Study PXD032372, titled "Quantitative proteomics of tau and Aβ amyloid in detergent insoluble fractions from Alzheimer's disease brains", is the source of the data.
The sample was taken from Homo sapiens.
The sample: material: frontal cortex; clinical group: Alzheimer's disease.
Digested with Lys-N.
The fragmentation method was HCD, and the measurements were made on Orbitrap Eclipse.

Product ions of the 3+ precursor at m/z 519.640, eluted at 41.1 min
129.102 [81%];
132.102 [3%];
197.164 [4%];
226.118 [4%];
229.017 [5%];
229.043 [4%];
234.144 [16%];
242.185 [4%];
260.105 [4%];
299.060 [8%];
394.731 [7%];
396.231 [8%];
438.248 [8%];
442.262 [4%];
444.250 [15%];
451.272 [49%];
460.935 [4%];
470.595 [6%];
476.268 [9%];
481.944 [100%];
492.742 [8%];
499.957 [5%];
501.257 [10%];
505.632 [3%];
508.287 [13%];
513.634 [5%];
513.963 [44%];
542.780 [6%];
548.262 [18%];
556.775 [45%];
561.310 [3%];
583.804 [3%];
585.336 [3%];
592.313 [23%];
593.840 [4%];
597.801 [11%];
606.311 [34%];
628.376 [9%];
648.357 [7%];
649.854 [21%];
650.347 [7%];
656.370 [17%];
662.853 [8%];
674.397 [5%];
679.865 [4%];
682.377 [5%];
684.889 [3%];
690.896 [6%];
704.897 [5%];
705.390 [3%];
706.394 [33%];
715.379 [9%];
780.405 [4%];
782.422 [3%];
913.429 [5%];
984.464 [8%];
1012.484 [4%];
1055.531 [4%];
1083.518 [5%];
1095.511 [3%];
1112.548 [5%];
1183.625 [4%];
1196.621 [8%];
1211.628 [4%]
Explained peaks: 132.10 -> y1 +L, 561.31 -> y4 +C(+57.02)RL, 674.40 -> y5 +I, 451.27 -> y7^2 +AR, 593.84 -> y9^2 +RE, 396.23 -> y9^3, 242.19 -> b2 +KL, 656.37 -> b5 +ERE, 442.26 -> b7^2 +AR, 585.34 -> y9-NH3^2, 649.85 -> y10-NH3^2, 706.39 -> y11-NH3^2, 648.36 -> b10-NH3^2, 704.90 -> b11-NH3^2, 628.38 -> a5, 513.63 -> precursor-H2O^3, 513.96 -> precursor-NH3^3, 501.26 -> internal ARIC(+57.02)
Candidates:
* KLEREARIC(+57.02)RLL: 99%
Elemental formula: C66H121N23O18S; Monoisotopic mass: 1555.8981 Da; Share of listed intensity explained: 30%; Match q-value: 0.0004; Precursor neutral mass: 1555.898 Da; Residues whose order the peaks leave open: K1-L2, R4-E5, A6-R7, C9-L11